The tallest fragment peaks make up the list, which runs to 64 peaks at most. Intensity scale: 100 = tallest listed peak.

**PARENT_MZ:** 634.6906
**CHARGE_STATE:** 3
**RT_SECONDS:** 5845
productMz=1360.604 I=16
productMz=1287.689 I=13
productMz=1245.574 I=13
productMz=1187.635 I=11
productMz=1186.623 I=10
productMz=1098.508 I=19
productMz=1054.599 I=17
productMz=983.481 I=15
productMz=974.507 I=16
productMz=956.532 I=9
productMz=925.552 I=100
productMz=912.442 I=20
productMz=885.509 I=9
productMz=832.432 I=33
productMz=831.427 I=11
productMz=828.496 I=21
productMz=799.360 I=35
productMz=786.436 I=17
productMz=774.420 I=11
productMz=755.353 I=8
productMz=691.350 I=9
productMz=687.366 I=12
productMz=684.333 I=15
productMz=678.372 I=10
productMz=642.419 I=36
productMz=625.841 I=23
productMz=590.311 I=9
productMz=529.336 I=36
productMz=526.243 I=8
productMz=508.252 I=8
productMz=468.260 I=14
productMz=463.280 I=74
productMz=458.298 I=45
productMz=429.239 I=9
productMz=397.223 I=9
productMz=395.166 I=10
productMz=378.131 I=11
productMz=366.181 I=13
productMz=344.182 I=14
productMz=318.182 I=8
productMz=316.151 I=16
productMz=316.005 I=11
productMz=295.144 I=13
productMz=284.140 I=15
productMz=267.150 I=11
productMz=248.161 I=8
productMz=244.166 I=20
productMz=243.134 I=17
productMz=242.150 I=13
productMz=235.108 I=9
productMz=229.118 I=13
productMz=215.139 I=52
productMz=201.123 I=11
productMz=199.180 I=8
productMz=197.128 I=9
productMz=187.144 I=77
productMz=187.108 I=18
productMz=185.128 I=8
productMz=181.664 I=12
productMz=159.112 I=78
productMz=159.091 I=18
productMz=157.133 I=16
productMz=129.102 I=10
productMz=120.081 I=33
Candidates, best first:
  IAGLFLTTEAVVADKPEK 90%
Modified residues: none
Calculated mass: 1901.0510 Da
Mass error: -0.5 ppm
Intensity explained: 16%
Bond coverage: 10 of 17
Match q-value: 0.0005
Organism: Mycobacterium tuberculosis
Measured neutral mass: 1901.050 Da
Order not fixed by the main ion series: I1-A2, F5-L6, T8-E9, A13-K15, P16-K18
What each peak is: y3++ = 187.108 | y6 = 687.366 | y6++ = 344.182 | y7 = 786.436 | y8 = 885.509 | y9 = 956.532 | y11 = 1186.623 | y12 = 1287.689 | y14++ = 774.420 | b2 = 185.128 | b3 = 242.150 | y1-H2O = 129.102 | a2 = 157.133 | immonium F = 120.081 | y11 isotope = 1187.635

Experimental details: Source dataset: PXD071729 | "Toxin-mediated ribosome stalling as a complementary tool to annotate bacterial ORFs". Sample: Mycobacterium tuberculosis H37Rv. Proteolytic enzyme: trypsin. For these measurements the instrument was Orbitrap Eclipse.